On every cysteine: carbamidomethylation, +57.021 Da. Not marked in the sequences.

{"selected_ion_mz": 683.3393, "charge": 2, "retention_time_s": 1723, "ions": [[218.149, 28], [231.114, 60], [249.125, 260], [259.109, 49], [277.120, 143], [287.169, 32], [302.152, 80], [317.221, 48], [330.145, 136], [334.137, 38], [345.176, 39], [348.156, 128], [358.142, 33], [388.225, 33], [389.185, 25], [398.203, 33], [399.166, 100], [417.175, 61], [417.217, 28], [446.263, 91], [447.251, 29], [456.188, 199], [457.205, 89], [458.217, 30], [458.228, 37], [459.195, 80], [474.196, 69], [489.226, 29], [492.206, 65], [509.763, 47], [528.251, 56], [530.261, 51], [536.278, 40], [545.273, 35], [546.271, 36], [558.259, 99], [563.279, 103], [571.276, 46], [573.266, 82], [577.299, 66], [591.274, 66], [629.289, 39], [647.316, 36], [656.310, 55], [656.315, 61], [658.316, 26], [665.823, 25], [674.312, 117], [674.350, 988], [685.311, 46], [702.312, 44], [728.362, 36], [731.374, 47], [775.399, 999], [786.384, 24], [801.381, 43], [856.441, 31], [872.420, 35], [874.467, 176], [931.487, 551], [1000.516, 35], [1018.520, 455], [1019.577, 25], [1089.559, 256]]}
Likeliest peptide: EFASGVTPMEVAK [confident]
PTMs: none | Calculated mass: 1364.6646 Da | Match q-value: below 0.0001 | Protein: Threonine--tRNA ligase (thrS, A0ABY0M127) | Precursor neutral mass: 1364.664 Da
Ions assigned: 218.149 (y_2) | 317.221 (y_3) | 446.263 (y_4) | 577.299 (y_5) | 674.350 (y_6) | 775.399 (y_7) | 874.467 (y_8) | 931.487 (y_9) | 1018.520 (y_10) | 509.763 (y_10++) | 1089.559 (y_11) | 277.120 (b_2) | 348.156 (b_3) | 492.206 (b_5) | 591.274 (b_6) | 1000.516 (y_10-H2O) | 536.278 (y_11-H2O++) | 259.109 (b_2-H2O) | 330.145 (b_3-H2O) | 417.175 (b_4-H2O) | 474.196 (b_5-H2O) | 573.266 (b_6-H2O) | 674.312 (b_7-H2O) | 249.125 (a_2) | 563.279 (a_6) | 345.176 (internal SGVT) | 358.142 (internal PME)

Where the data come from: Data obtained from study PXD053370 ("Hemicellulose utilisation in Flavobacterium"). The sample material stems from Flavobacterium sp. F52. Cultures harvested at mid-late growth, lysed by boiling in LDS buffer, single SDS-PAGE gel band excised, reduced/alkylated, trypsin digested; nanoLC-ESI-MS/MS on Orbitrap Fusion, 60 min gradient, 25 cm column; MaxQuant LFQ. Recorded for this sample: material: whole cells; medium: minimal A medium with glucose. The digesting enzyme was trypsin. The data come from Orbitrap Fusion.